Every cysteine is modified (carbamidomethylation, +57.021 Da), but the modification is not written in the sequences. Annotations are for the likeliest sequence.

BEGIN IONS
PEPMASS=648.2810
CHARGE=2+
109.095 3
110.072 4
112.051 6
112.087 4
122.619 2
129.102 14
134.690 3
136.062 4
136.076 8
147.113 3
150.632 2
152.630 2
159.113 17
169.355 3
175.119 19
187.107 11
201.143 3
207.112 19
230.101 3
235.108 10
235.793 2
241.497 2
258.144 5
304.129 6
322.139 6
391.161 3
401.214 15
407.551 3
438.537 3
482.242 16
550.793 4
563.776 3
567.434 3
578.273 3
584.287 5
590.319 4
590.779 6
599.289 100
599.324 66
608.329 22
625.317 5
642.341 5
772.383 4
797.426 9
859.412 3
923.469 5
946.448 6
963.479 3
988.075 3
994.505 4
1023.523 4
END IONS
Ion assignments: no ion series assigned
Candidate: unknown

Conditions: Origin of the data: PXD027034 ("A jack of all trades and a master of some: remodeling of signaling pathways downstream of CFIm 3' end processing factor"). Origin (species): Homo sapiens. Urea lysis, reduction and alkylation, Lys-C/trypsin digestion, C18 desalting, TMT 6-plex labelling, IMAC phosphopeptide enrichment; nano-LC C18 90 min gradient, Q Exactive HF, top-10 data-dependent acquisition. Recorded for this sample: material: cultured cells (cell line). These spectra were measured on Q Exactive HF.